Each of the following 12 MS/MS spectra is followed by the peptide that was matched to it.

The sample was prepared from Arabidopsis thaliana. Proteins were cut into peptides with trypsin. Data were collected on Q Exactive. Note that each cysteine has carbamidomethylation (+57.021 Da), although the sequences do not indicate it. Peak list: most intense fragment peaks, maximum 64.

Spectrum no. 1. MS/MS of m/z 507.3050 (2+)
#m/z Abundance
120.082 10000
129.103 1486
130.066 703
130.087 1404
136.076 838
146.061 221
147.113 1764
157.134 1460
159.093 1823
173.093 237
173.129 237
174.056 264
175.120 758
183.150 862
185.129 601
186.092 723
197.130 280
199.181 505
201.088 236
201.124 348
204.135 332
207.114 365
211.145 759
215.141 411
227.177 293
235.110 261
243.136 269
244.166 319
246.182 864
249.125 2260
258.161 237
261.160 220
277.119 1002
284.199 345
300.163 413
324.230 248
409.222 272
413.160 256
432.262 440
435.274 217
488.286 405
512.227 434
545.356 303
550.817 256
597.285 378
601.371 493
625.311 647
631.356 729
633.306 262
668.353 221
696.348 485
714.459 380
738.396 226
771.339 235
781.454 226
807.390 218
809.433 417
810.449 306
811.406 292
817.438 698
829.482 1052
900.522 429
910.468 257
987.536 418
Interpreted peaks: {"a2": 157.134, "y1": 175.120, "b2": 185.129, "y4": 488.286, "y5": 601.371, "y6": 714.459, "y7": 829.482, "y8": 900.522}
Possible identities:
#1 LADLLELAR 90%

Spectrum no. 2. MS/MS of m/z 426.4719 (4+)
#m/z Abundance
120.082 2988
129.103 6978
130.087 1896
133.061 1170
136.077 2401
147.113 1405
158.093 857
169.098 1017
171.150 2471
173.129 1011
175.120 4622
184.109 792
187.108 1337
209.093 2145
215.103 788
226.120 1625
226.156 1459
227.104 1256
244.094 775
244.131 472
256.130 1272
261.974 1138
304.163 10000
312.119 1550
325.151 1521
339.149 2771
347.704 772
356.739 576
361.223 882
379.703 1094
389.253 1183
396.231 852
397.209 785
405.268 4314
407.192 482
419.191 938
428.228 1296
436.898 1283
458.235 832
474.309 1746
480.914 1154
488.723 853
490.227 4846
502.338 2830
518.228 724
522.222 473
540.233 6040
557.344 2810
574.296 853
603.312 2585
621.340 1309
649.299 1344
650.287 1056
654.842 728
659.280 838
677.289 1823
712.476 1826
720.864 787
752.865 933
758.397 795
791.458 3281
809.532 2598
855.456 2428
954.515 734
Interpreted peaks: {"immonium Y": 136.077, "y1-NH3": 158.093, "a2": 171.150, "y1": 175.120, "y6-CH4SO^2": 347.704, "y3": 361.223, "y6^2": 379.703, "y7-CH4SO^2": 396.231, "int DKY": 407.192, "y7^2": 428.228, "y4": 474.309, "b5-NH3": 540.233, "y5-CH4SO": 557.344, "y5": 621.340, "y12-CH4SO^2": 720.864, "y12^2": 752.865, "y6": 758.397, "y7-CH4SO": 791.458, "y7": 855.456, "y8-CH4SO": 954.515}
Possible identities:
#1 VVDQDKYPHM[Oxidation]LSVR 99%

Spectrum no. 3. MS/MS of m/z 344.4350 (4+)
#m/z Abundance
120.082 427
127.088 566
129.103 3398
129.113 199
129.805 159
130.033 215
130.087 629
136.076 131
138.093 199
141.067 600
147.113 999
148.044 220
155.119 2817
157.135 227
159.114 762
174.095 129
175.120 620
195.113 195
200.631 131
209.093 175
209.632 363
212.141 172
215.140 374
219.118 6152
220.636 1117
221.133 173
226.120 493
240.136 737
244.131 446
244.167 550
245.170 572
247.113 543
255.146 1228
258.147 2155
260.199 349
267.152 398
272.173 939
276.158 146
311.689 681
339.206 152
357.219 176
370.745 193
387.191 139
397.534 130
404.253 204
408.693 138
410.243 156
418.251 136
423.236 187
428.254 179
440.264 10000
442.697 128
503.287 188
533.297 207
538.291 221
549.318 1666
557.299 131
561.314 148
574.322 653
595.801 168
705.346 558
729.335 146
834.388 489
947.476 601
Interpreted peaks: {"y1-H2O": 129.103, "y1-NH3": 130.087, "y1": 147.113, "a2": 157.135, "y2-H2O": 258.147, "y4^2": 267.152, "y2": 276.158, "y10^3": 397.534, "y3": 404.253, "y7-H2O^2": 408.693, "b4-H2O": 410.243, "b4": 428.254, "y4": 533.297, "y9^2": 538.291, "y10^2": 595.801, "y6": 705.346, "y7": 834.388, "y8": 947.476}
Possible identities:
#1 LADKLEGDEKEK 99%

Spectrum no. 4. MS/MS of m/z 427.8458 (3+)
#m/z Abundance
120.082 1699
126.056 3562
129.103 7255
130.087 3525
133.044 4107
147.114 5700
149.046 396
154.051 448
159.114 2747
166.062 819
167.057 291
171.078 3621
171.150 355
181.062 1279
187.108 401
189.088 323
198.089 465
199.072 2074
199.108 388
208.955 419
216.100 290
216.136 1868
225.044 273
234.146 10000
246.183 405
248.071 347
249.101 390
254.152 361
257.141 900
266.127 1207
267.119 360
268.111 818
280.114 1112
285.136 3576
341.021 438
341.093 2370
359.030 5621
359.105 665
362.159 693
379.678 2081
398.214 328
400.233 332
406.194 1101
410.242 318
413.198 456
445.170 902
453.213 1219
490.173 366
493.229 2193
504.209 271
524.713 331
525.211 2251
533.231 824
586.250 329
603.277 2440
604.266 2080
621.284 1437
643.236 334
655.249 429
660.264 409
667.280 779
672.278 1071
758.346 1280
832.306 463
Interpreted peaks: {"immonium F": 120.082, "y1-H2O": 129.103, "y1-NH3": 130.087, "immonium C(cam)": 133.044, "y1": 147.114, "a2": 189.088, "int QS-H2O": 198.089, "b2-H2O": 199.072, "int QS": 216.100, "y2-H2O": 216.136, "y2": 234.146, "int SC": 248.071, "int FH-CO": 257.141, "int HQ": 266.127, "int FH": 285.136, "b3-H2O": 359.105, "y7^2": 379.678, "y4": 406.194, "int FHQ": 413.198, "int CFH": 445.170, "y8^2": 453.213, "y5": 493.229, "y9-NH3^2": 524.713, "y9^2": 533.231, "y6-H2O": 603.277, "y6-NH3": 604.266, "y6": 621.284, "b5-H2O": 643.236, "y7": 758.346}
Possible identities:
#1 ESCFHQSGDSK 99%

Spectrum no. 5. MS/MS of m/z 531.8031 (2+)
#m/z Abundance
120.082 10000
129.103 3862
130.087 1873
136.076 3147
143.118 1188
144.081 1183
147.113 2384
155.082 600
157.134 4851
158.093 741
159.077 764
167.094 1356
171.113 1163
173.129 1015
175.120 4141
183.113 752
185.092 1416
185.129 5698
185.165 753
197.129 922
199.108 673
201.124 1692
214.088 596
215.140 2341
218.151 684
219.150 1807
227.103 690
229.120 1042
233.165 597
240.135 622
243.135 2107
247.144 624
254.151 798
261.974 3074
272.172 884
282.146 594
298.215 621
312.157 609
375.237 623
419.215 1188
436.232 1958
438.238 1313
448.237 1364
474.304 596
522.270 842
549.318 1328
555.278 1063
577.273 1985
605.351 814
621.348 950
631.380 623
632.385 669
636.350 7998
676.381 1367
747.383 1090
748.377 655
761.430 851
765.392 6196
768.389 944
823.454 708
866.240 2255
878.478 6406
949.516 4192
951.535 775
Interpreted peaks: {"immonium F": 120.082, "a2": 157.134, "y1-NH3": 158.093, "int SI-CO": 173.129, "y1": 175.120, "int SI-H2O": 183.113, "b2": 185.129, "int SI": 201.124, "int LE-CO": 215.140, "int LE": 243.135, "b3": 298.215, "y3": 436.232, "y4": 549.318, "y5": 636.350, "y6-H2O": 747.383, "y6": 765.392, "y7": 878.478, "y8": 949.516}
Possible identities:
#1 IALESIFNR 99%

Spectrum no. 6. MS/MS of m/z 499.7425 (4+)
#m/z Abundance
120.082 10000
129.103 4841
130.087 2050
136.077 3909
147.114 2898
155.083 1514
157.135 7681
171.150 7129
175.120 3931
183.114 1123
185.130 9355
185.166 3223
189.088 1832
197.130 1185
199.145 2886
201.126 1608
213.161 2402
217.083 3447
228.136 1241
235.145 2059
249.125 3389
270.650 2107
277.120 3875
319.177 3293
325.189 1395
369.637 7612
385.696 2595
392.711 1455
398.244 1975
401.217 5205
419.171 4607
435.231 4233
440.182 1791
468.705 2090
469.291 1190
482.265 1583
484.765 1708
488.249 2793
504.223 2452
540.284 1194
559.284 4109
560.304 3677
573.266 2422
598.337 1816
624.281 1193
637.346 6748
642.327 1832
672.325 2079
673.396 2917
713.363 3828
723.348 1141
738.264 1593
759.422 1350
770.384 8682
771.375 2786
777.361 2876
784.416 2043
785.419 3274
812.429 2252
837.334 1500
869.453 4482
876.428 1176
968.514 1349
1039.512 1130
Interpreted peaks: {"a2": 157.135, "y1": 175.120, "b2": 185.130, "y3": 401.217, "y4": 488.249, "y5": 559.284, "y6-CH4SO": 642.327, "y7-CH4SO": 713.363, "y7": 777.361, "y8-CH4SO": 812.429, "y8": 876.428}
Possible identities:
#1 ALVPGCGGGHDVVAM[Oxidation]ASPER 90%

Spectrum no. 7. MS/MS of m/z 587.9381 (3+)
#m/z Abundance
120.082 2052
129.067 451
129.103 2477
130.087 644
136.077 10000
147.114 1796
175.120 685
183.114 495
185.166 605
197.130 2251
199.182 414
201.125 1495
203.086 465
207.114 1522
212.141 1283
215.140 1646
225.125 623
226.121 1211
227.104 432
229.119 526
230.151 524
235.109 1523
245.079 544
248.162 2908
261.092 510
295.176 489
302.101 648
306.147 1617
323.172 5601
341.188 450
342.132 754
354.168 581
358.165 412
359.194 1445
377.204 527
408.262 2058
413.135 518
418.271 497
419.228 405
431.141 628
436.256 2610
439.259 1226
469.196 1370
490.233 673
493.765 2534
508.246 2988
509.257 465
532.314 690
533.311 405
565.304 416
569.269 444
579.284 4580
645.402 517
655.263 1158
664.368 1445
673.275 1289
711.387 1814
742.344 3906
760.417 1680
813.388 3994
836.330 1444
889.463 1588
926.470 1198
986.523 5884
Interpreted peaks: {"y1-H2O": 129.103, "y1-NH3": 130.087, "immonium Y": 136.077, "y1": 147.114, "int AM": 203.086, "int AY-CO": 207.114, "a2": 215.140, "b2-H2O": 225.125, "y2-H2O": 230.151, "int AY": 235.109, "int ED": 245.079, "y2": 248.162, "int ME": 261.092, "int DAD": 302.101, "int AYA": 306.147, "b3-H2O": 354.168, "int LED": 358.165, "y3-H2O": 359.194, "y3": 377.204, "int LAYA": 419.228, "int EDAD": 431.141, "b4-H2O": 469.196, "y4-H2O": 490.233, "y4": 508.246, "y5": 579.284, "b6-H2O": 655.263, "b6": 673.275, "y6": 742.344, "y7": 813.388, "b7": 836.330, "y8": 926.470}
Possible identities:
#1 ELEDADYLAYAMETK 99%

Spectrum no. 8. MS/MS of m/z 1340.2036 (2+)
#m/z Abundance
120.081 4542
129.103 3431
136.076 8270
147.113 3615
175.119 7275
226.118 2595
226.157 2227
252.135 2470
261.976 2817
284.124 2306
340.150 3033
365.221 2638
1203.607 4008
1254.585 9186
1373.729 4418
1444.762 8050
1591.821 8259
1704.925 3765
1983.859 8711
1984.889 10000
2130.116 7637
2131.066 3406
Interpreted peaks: {"immonium F": 120.081, "a2": 129.103, "immonium Y": 136.076, "y1": 175.119, "y10": 1203.607, "y12": 1373.729, "y13": 1444.762, "y14": 1591.821, "y15": 1704.925, "y20": 2130.116}
Possible identities:
#1 GVYETPGGTILFAAVQELESLTLDR 90%

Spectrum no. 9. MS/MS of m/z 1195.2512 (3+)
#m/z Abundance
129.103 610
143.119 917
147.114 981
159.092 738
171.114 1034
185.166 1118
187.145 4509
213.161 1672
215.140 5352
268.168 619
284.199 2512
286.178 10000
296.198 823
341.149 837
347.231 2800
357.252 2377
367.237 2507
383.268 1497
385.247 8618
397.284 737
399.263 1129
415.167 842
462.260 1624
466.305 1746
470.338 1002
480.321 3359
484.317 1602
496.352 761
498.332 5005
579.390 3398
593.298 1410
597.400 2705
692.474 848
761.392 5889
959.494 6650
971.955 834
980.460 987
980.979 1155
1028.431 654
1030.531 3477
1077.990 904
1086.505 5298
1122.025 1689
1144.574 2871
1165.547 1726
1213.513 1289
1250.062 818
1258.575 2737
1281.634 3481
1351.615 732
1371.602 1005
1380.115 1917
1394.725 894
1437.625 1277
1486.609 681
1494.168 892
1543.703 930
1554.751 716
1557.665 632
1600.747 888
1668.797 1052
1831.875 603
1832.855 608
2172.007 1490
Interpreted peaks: {"y1-H2O": 129.103, "int AV-CO": 143.119, "y1": 147.114, "immonium W": 159.092, "int AV": 171.114, "int VI-CO": 185.166, "a2": 187.145, "int VI": 213.161, "b2": 215.140, "b3-H2O": 268.168, "int IAV": 284.199, "b3": 286.178, "int PDQ": 341.149, "y3": 347.231, "a4": 357.252, "b4-H2O": 367.237, "int AVIV": 383.268, "b4": 385.247, "int IAVI": 397.284, "int PAMD": 415.167, "y4": 462.260, "a5": 470.338, "b5-H2O": 480.321, "b5": 498.332, "b6-H2O": 579.390, "y5": 593.298, "b6": 597.400, "b7-H2O": 692.474, "y7": 761.392, "y9": 959.494, "y17-NH3^2": 971.955, "y17^2": 980.460, "y10": 1030.531, "y19-NH3^2": 1077.990, "y19^2": 1086.505, "y20^2": 1122.025, "y11": 1144.574, "y21^2": 1165.547, "y23-NH3^2": 1250.062, "y23^2": 1258.575, "y12": 1281.634, "y24^2": 1351.615, "y25-NH3^2": 1371.602, "y25^2": 1380.115, "y13": 1394.725, "y26^2": 1437.625, "y27^2": 1494.168, "y28^2": 1543.703, "y14": 1554.751, "y15": 1668.797, "y16": 1831.875, "y19": 2172.007}
Possible identities:
#1 TIAVIVLDGWGESAPDQYNCIHNAPTPAMDSLK 99%

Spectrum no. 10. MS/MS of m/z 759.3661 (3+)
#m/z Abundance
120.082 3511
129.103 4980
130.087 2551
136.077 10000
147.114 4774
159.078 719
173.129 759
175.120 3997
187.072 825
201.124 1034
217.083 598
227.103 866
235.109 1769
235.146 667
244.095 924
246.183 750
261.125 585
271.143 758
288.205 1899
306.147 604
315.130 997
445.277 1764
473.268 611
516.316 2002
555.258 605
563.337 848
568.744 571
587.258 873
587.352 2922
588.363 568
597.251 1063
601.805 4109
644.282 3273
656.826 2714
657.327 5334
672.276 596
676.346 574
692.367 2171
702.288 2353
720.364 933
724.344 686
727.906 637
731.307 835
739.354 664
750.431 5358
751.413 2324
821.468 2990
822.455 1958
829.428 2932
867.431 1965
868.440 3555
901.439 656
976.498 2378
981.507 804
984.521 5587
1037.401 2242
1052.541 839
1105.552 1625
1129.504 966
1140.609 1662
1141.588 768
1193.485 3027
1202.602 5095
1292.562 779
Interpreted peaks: {"y1-H2O": 129.103, "y1-NH3": 130.087, "immonium Y": 136.077, "y1": 147.114, "b4-H2O^2": 244.095, "y2": 246.183, "int AAQ": 271.143, "int AYA": 306.147, "y4": 445.277, "y5": 516.316, "b11^2": 568.744, "y6": 587.352, "b12^2": 597.251, "y13-NH3^2": 676.346, "y9": 984.521, "b10": 1037.401, "y11": 1140.609, "b12": 1193.485, "b13": 1292.562}
Possible identities:
#1 YM[Oxidation]HGGATSSEVGVYAYAAAQVK 90%

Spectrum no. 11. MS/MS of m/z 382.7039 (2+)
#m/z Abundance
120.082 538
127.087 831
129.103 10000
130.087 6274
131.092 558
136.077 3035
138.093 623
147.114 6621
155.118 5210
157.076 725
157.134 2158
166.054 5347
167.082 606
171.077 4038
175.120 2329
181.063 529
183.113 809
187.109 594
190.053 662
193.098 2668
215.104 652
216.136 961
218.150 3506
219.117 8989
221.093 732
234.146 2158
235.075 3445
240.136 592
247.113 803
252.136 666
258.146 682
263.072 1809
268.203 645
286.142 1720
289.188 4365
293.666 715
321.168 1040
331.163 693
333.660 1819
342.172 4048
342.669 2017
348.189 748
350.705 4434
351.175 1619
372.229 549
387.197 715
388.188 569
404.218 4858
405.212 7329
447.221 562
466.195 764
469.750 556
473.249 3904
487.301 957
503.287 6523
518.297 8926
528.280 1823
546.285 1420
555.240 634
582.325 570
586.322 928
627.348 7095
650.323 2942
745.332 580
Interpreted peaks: {"y1-H2O": 129.103, "y1-NH3": 130.087, "y1-NH3 13C": 131.092, "y1": 147.114, "b2-CH4SO": 183.113, "y2-H2O": 216.136, "a2": 219.117, "y2": 234.146, "b2": 247.113, "y3-NH3": 331.163, "y3": 348.189, "prec-CH4SO^2": 350.705, "y4-H2O": 387.197, "y4-NH3": 388.188, "y4": 405.212, "y5": 518.297}
Possible identities:
#1 M[Oxidation]VIGNSK 99%

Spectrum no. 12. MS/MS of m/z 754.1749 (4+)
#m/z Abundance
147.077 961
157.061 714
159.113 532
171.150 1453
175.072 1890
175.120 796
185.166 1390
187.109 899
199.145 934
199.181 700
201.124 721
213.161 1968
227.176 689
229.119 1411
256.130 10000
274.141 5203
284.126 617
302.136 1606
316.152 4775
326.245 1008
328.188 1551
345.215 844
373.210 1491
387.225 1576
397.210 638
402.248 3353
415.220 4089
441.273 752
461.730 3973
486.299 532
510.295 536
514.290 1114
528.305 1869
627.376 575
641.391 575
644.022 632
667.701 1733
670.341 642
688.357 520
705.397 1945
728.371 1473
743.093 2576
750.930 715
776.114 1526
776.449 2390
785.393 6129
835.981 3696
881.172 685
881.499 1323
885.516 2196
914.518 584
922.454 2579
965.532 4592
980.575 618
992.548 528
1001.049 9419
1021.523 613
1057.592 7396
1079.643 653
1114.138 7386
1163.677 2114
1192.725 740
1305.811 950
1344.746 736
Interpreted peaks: {"a2": 147.077, "b2-H2O": 157.061, "int SV-CO": 159.113, "int VV-CO": 171.150, "b2": 175.072, "y1": 175.120, "int LV-CO": 185.166, "int SV": 187.109, "int VV": 199.145, "int LL-CO": 199.181, "int DL-CO": 201.124, "int LV": 213.161, "int LL": 227.176, "int DL": 229.119, "b3-H2O": 256.130, "b3": 274.141, "int VSD-H2O": 284.126, "int VSD": 302.136, "int SDL": 316.152, "int LVL": 326.245, "int DLV": 328.188, "a4": 345.215, "b4": 373.210, "y3": 402.248, "int VSDL": 415.220, "int DLVL": 441.273, "y9^2": 461.730, "y18^3": 644.022, "y19^3": 667.701, "b7-H2O": 670.341, "b7": 688.357, "y20^3": 705.397, "y7": 728.371, "y21^3": 743.093, "y14^2": 750.930, "y22^3": 776.114, "y22^3 13C": 776.449, "y8": 785.393, "y16^2": 835.981, "y17^2": 885.516, "y9": 922.454, "y18^2": 965.532, "y19^2": 1001.049, "y10": 1021.523, "y20^2": 1057.592, "y21^2": 1114.138, "y22^2": 1163.677, "y13": 1344.746}
Possible identities:
#1 SSVVSDLVLLACVGLRPILVHGGGPDINR 99%